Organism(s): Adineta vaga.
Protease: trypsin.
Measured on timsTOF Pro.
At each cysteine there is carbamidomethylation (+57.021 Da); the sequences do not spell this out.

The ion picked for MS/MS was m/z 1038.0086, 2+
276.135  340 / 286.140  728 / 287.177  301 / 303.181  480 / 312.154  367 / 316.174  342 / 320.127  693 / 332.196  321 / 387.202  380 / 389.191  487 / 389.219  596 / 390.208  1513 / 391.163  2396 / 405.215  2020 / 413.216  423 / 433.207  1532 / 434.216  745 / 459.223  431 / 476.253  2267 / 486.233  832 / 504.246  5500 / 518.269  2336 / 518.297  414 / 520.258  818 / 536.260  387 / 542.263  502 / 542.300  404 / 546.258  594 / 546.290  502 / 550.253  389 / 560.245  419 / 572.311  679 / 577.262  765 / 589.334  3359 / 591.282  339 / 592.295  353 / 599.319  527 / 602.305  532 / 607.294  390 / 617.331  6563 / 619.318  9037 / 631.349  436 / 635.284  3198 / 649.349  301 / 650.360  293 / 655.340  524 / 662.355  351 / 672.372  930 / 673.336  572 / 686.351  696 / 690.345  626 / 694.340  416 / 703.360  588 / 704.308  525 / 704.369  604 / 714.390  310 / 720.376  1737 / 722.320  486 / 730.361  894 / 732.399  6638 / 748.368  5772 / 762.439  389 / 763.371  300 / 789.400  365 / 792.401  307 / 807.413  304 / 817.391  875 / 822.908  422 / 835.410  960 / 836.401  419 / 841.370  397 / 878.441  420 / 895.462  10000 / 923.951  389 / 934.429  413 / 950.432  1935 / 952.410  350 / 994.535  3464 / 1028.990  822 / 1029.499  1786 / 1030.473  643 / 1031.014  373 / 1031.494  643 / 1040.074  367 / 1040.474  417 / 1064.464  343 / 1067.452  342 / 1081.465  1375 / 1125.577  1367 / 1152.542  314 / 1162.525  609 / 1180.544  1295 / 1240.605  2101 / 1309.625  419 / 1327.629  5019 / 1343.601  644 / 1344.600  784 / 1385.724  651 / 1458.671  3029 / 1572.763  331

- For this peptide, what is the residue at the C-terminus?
  Arginine (R)

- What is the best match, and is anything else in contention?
    LDGFALM[Oxidation]ADMVYITQSAGR 0.90
  LDGFALMADM[Oxidation]VYITQSAGR 0.10

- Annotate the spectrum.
  internal GFA = 276.135 | b3 = 286.140 | y3 = 303.181 | internal DGF = 320.127 | internal FAL = 332.196 | internal GFAL = 389.219 | y4 = 390.208 | internal DGFA = 391.163 | a4 = 405.215 | b4 = 433.207 | a5 = 476.253 | b5-H2O = 486.233 | b5 = 504.246 | y5 = 518.269 | a6 = 589.334 | b6-H2O = 599.319 | b6 = 617.331 | y6 = 619.318 | y7-H2O = 714.390 | y7 = 732.399 | a8 = 807.413 | b8-H2O = 817.391 | b8 = 835.410 | y8-NH3 = 878.441 | y8 = 895.462 | y17++ = 923.951 | b9 = 950.432 | y9 = 994.535 | p-H2O++ = 1028.990 | p-NH3++ = 1029.499 | b10 = 1081.465 | y10 = 1125.577 | a11 = 1152.542 | b11-H2O = 1162.525 | b11 = 1180.544 | y11 = 1240.605 | b12 = 1343.601 | b12 isotope = 1344.600 | y13 = 1458.671

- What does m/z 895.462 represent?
  For m/z 895.462, the assignment is y8: the last 8 residues (YITQSAGR), charge 1+.

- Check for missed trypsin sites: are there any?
  None were missed.